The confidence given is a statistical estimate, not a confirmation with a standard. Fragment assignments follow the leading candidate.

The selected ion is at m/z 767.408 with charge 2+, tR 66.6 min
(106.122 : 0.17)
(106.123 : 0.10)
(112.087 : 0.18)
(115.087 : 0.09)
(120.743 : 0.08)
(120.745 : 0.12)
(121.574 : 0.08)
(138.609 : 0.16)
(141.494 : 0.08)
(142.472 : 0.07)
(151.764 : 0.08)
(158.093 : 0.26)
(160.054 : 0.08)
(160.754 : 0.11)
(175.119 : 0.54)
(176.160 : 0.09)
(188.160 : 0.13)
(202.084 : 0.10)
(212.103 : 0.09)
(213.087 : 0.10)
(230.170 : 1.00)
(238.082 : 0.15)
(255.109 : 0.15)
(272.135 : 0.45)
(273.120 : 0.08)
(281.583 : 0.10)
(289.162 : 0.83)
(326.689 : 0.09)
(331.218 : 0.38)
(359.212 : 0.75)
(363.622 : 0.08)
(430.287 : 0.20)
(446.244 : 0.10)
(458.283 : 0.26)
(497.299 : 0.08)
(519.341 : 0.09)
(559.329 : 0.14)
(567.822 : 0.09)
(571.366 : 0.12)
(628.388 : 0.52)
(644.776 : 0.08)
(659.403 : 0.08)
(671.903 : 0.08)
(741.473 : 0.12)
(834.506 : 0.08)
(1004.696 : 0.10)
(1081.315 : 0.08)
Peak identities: immonium R-NH3 (112.087); y1-NH3 (158.093); y1 (175.119); intact tag (230.170); y2-NH3 (272.135); y2 (289.162); a1 (331.218); b1 (359.212); a2 (430.287); b2 (458.283); b3 (571.366); b4 (628.388); b5 (741.473)
Putative IDs: {"[TMT6plex]-EVLGISSSGADNR": "high, 99%"}
Elemental formula: C60[13C]4H109N18[15N]O24; Monoisotopic mass: 1532.7997 Da; Bond coverage: 7 of 12; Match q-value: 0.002; Neutral mass: 1532.801 Da

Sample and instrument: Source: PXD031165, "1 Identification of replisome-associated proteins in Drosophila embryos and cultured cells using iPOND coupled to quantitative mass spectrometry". Derived from Drosophila melanogaster. iPOND (isolation of proteins on nascent DNA) coupled to TMT quantitative proteomics was used to identify replication fork-associated proteins in post-MZT Drosophila embryos and cultured S2 cells. EdU pulse-labelled samples were compared with thymidine chase controls across biological replicates multiplexed in one TMT experiment per system. Recorded for this sample: material: whole embryos; time: 3-5 h after egg laying (post-MZT); extract: iPOND streptavidin pull-down of EdU-labelled nascent chromatin; multiplexed conditions: EdU pulse and thymidine chase replicates. The proteins underwent trypsin digestion. Fragmentation method: HCD.